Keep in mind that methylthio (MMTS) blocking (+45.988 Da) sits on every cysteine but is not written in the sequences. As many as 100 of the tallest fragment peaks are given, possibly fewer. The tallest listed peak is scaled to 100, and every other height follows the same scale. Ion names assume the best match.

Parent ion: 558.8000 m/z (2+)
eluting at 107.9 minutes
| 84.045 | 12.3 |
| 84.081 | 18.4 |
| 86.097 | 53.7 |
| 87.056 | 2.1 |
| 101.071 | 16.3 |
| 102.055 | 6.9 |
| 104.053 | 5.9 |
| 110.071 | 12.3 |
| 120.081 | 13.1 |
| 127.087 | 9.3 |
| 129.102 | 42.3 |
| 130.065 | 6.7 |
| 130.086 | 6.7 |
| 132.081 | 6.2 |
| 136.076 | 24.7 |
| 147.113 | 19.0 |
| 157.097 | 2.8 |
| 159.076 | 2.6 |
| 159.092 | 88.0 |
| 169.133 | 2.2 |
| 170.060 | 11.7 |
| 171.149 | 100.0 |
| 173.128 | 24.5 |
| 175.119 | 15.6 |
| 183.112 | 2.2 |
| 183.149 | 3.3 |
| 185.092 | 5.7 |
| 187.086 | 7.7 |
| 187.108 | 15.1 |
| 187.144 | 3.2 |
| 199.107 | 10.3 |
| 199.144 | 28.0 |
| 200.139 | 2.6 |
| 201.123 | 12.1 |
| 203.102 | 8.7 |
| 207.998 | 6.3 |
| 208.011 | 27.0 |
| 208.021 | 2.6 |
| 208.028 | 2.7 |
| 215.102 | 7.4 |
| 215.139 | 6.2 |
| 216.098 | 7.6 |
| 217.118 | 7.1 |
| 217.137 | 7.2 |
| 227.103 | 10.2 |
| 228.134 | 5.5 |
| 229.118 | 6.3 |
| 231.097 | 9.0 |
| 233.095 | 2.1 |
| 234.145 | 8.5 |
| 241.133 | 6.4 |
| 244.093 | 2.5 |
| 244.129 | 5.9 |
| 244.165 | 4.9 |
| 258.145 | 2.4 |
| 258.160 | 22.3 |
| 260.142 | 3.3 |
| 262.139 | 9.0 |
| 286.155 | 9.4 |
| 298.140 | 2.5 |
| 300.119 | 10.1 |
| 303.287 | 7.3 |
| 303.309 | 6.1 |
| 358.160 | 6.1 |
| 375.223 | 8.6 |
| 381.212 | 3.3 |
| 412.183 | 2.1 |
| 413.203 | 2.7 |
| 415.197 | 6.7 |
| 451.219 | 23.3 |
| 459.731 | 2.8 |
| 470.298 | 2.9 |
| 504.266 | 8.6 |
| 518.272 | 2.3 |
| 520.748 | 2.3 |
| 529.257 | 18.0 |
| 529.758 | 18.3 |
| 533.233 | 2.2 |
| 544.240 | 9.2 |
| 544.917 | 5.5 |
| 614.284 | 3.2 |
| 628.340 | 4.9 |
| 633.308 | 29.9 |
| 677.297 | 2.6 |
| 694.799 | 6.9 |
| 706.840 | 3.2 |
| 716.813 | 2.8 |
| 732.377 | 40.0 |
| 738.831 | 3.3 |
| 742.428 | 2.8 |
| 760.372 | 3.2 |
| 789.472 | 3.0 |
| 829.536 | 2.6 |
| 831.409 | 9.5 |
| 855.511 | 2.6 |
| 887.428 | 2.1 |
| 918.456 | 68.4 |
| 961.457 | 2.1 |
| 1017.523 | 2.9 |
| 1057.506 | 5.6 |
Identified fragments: imm E-H2O 84.05 | imm K-NH3 84.08 | imm L/I 86.10 | imm E 102.06 | y1-H2O 129.10 | y1-NH3 130.09 | y1 147.11 | imm W 159.09 | a2 171.15 | b2 199.14 | internal VE-CO 201.12 | internal VE 229.12 | y2-H2O 244.13 | internal VW-CO 258.16 | y2 262.14 | internal VW 286.16 | internal VEE 358.16 | y3 375.22 | internal WVE 415.20 | y7-NH3++ 451.22 | y7++ 459.73 | y4 504.27 | internal WVEE 544.24 | y5 633.31 | y6 732.38 | y7 918.46 | y8 1017.52
ID: VVWVEEIDK
Probability: 50%
Alternatives: VVWVEELDK (confidence 50%)
Neutral mass: 1115.585 Da

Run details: Sample source (organism): Mus musculus. Sample conditions: strain: TSGFP trophoblast stem cell line; material: trophoblast stem cells; genotype: Tbl1x-3xFlag overexpression; treatment: PD0325901; dose: 3 µM; extract: anti-FLAG co-immunoprecipitation of nuclear extract, on-bead digest; method: Q Exactive HF. Digestion protease: trypsin. Fragmented by HCD.